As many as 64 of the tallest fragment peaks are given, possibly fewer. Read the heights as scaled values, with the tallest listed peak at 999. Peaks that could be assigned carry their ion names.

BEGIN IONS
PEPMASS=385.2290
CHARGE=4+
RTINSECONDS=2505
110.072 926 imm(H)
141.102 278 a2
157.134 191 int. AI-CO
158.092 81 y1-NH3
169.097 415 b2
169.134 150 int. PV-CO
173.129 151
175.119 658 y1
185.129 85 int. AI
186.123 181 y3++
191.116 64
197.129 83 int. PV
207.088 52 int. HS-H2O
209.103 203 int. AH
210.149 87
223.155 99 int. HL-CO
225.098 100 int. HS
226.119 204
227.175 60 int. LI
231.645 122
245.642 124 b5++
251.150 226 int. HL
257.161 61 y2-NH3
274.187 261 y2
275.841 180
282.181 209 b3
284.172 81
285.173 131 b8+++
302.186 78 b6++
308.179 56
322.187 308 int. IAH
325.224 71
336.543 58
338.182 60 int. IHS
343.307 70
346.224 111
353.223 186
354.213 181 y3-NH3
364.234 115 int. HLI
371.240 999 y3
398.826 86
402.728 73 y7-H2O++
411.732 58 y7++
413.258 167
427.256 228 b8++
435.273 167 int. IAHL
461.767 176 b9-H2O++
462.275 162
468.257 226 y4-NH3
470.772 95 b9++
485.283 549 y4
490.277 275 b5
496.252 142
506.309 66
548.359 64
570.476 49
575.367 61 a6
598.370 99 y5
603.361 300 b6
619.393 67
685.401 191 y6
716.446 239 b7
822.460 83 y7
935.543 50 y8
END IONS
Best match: PAIAHLIHSLNPVR (prob. 99%)
PTMs: none
Theoretical neutral mass: 1536.8889 Da
Precursor mass error: -1.3 ppm
Share of listed intensity explained: 80%
Neutral mass: 1536.887 Da
Residues whose order the peaks leave open: P1-A2, A4-H5

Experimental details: Sampled organism(s): Homo sapiens. Ion dissociation was performed by HCD.